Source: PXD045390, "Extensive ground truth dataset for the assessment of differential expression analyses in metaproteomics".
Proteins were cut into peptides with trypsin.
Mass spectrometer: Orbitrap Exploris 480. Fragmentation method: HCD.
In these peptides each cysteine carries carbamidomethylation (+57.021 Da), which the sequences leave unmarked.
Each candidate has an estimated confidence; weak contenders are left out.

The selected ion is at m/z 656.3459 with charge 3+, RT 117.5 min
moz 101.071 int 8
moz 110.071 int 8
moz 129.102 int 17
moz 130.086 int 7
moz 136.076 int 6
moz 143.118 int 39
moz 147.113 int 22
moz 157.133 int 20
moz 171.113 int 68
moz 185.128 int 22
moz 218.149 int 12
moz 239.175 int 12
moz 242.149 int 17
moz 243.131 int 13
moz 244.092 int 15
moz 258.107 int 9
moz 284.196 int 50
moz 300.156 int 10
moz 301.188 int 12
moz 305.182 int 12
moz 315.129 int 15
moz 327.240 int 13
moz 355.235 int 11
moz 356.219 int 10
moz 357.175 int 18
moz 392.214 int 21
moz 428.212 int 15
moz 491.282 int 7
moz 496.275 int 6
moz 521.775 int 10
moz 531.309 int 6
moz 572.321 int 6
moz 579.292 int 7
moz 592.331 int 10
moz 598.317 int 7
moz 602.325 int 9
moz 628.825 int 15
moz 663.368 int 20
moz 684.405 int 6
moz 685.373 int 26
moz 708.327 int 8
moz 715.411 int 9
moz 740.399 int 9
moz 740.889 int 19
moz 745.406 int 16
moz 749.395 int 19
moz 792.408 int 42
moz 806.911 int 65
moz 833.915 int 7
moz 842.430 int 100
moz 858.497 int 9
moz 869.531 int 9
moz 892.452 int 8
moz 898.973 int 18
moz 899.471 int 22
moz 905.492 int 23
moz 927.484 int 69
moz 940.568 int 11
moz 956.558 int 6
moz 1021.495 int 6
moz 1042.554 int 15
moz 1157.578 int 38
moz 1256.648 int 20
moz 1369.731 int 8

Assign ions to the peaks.
| m/z | ion |
|---|---|
| 147.113 | y1+ +K |
| 218.149 | y2+ +A |
| 305.182 | y3+ +S |
| 392.214 | y4+ +S |
| 491.282 | y5+ +V |
| 592.331 | y6+ +T |
| 663.368 | y7+ +A |
| 792.408 | y8+ +E |
| 905.492 | y9+ +I |
| 1042.554 | y10+ +H |
| 521.775 | y10++ |
| 1157.578 | y11+ +D |
| 579.292 | y11++ |
| 1256.648 | y12+ +V |
| 628.825 | y12++ |
| 1369.731 | y13+ +L |
| 685.373 | y13++ |
| 749.395 | y14++ +Q |
| 806.911 | y15++ +D |
| 842.430 | y16++ +A |
| 898.973 | y17++ +L |
| 927.484 | y18++ +G |
| 171.113 | b2+ +LG |
| 284.196 | b3+ +L |
| 355.235 | b4+ +A |
| 598.317 | b6+ +DQ |
| 129.102 | y1-H2O+ |
| 130.086 | y1-NH3+ |
| 740.399 | y14-H2O++ |
| 740.889 | y14-NH3++ |
| 833.915 | y16-NH3++ |
| 143.118 | a2+ |
| 327.240 | a4+ |
| 157.133 | internal LA-CO |
| 185.128 | internal LA |
| 242.149 | internal QL |
| 243.131 | internal IE |
| 244.092 | internal DQ |
| 300.156 | internal LAD |
| 315.129 | internal ADQ |
| 357.175 | internal DQL |
| 428.212 | internal LADQ |
| 101.071 | imm(Q) |
| 110.071 | imm(H) |
| 899.471 | y17++ M+1 |

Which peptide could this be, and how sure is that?
  LGLADQLVDHIEATVSSAK (90%)

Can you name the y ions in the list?
y1, y2, y3, y4, y5, y6, y7, y8, y9, y10, y11, y12, y13, y14, y15, y16, y17 and y18.

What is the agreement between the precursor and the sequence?
Taking 656.3530 as the calculated m/z, the error equals -10.8 ppm.

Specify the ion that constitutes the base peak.
m/z 842.430 corresponds to y16++, i.e. the last 16 residues (ADQLVDHIEATVSSAK), charge 2+.

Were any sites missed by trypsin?
It has none.